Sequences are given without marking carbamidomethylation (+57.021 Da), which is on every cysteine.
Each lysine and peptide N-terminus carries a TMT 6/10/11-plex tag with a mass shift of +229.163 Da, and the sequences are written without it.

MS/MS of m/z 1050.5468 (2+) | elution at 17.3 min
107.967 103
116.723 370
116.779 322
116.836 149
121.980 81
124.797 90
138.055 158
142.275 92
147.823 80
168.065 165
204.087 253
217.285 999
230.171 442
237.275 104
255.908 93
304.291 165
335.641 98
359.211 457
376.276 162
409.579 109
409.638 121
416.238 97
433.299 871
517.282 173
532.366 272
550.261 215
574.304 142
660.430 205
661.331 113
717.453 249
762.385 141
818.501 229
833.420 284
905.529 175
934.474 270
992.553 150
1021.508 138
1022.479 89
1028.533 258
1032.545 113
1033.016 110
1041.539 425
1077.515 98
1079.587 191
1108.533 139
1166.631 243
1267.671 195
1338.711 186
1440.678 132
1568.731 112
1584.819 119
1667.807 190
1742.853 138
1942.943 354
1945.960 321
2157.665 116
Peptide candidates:
  EGTGSTATSSSSTGGAVGK 0.99
Calculated mass: 2099.0748 Da | Error: +2.0 ppm | Bonds covered: 17 of 18 | Measured neutral mass: 2099.079 Da
Identified fragments: 433.299 y2, 359.211 b1, 230.171 whole tag, 1041.539 parent-H2O++, 833.420 b7, 532.366 y3, 934.474 b8, 717.453 y6, 1166.631 y11, 818.501 y7, 660.430 y5, 1267.671 y12, 1079.587 y10, 1667.807 b17, 1338.711 y13, 905.529 y8, 517.282 b3, 376.276 y1, 992.553 y9, 574.304 b4, 762.385 b6, 1108.533 b10, 1021.508 b9, 1440.678 b14, 661.331 b5, 1568.731 b16, 416.238 b2

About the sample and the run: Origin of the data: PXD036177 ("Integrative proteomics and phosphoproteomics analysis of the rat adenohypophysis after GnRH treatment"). The sample is from Rattus norvegicus. The sample: material: adenohypophysis; multiplexed conditions: negative control and GnRH (gonadorelin) treated. Digestion: trypsin. Spectra were recorded on Q Exactive HF using HCD fragmentation.